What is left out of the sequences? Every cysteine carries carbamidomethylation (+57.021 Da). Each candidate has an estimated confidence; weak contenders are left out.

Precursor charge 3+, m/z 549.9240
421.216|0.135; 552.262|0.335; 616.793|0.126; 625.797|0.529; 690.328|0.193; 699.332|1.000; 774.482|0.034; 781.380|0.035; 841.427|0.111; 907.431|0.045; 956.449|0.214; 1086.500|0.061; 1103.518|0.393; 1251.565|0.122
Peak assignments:
  421.216 y7²⁺
  552.262 y9²⁺
  616.793 y10-H2O²⁺
  625.797 y10²⁺
  690.328 y11-H2O²⁺
  699.332 y11²⁺
  841.427 y7
  956.449 y8
  1086.500 y9-NH3
  1103.518 y9
Likeliest peptide: SYFFFDGRHNTEK, probability 90%
Mods: none
Formula: C76H102N20O22
Calculated mass: 1646.7478 Da
Mass error: +1.5 ppm
Intensity explained: 93%
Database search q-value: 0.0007
Observed mass: 1646.750 Da
Stretches of unproven order: S1-Y2, G7-K13

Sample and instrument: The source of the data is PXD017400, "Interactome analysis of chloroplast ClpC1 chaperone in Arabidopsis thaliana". The origin of the sample is Arabidopsis thaliana. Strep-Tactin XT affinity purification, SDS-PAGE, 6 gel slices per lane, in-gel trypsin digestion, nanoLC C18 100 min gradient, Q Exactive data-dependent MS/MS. Proteolysis: trypsin. The spectra were recorded on Q Exactive.